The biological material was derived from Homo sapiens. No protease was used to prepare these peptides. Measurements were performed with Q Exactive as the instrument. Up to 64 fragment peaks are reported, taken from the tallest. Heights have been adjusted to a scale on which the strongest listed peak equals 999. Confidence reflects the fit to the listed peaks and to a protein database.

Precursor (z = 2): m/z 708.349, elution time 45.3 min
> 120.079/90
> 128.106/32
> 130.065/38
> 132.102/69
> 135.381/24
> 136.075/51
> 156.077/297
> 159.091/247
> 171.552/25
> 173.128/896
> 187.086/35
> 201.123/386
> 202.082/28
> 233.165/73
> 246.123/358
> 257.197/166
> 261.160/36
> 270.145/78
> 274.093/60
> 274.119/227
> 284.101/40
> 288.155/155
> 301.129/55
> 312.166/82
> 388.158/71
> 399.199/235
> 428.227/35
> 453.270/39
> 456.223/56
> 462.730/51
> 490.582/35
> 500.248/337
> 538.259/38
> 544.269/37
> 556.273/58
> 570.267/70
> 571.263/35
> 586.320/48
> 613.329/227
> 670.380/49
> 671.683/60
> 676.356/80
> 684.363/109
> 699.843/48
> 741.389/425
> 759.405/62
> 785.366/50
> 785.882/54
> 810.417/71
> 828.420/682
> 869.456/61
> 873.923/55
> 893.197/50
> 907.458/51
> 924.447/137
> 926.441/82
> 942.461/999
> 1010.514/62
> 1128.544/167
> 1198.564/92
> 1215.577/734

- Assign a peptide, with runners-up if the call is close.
  * TVSWNSGALTSGVH (confidence 99%)

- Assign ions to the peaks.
  y10 at 942.46, a2 at 173.13, y12 at 1215.58, y9 at 828.42, y8 at 741.39, b2 at 201.12, internal SW-28 at 246.12, y5 at 500.25, y1 at 156.08, W immonium at 159.09, y4 at 399.20, internal SW at 274.12, y6 at 613.33, y11 at 1128.54, b3 at 288.16, y10-18 at 924.45, y7 at 684.36, y3 at 312.17, b3-18 at 270.15, internal SWN at 388.16, y9-18 at 810.42, b5-18 at 570.27, b4-18 at 456.22, internal WN at 301.13, y10-18^2 at 462.73, internal NS at 202.08

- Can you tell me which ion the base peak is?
  The identity of the m/z 942.461 peak is y10: the last 10 residues (NSGALTSGVH), charge 1+.